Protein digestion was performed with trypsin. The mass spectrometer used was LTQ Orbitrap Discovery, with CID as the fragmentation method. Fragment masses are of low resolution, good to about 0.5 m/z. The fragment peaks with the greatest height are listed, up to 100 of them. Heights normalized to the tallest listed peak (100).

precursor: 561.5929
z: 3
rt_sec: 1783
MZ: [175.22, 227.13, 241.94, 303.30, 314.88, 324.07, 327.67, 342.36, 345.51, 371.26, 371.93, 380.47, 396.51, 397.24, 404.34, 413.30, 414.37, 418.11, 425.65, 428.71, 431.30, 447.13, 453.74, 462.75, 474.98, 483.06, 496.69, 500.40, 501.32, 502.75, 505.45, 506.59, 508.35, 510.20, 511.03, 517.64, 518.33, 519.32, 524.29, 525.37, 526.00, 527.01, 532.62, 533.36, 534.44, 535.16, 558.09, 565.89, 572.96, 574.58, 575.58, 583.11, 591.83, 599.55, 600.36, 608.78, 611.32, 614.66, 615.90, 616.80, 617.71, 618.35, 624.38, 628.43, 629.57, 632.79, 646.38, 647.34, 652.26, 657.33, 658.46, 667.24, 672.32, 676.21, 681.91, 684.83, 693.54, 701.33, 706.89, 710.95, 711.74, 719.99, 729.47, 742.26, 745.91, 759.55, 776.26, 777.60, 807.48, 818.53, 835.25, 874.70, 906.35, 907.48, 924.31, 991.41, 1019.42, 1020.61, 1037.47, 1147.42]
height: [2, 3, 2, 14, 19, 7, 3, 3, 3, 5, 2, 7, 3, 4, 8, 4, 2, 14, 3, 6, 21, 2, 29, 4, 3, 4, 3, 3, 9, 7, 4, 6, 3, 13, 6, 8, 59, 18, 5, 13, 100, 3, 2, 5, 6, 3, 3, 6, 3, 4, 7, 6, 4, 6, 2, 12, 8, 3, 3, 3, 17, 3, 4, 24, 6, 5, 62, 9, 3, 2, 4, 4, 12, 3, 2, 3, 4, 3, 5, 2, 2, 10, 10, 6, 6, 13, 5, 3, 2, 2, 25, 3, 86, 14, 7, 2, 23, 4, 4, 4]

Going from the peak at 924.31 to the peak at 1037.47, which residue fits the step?
Gap of 113.16 observed, consistent with residue mass 113.08 for leucine or isoleucine (L/I).

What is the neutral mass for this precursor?
1681.757 Da. Working: subtract the proton mass 1.00728 from the m/z, then multiply by 3.

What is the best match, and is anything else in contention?
EDC(+71.04)DRYALQSQQR (highly likely)

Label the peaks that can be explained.
175.22 → y_1
227.13 → b_2-H2O
303.30 → y_2
413.30 → y_3-H2O
431.30 → y_3
453.74 → b_7-H2O^2+
462.75 → b_7^2+
501.32 → y_4-NH3
510.20 → b_8-H2O^2+
518.33 → y_4
628.43 → y_5-H2O
629.57 → y_5-H2O isotope
646.38 → y_5
647.34 → y_5 isotope
672.32 → b_5-H2O
719.99 → y_11^2+
759.55 → y_6
906.35 → b_7-H2O
907.48 → b_7-H2O isotope
924.31 → b_7
1019.42 → b_8-H2O
1020.61 → b_8-H2O isotope
1037.47 → b_8

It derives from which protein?
3-ketoacyl-CoA thiolase, mitochondrial (Acaa2, Q8BWT1), residues 177 to 189.

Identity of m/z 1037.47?
m/z 1037.47 is b_8: the first 8 residues (EDCDRYAL), charge 1+.

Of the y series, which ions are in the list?
y1, y2, y3, y4, y5, y6 and y11.

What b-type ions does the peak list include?
b7 and b8.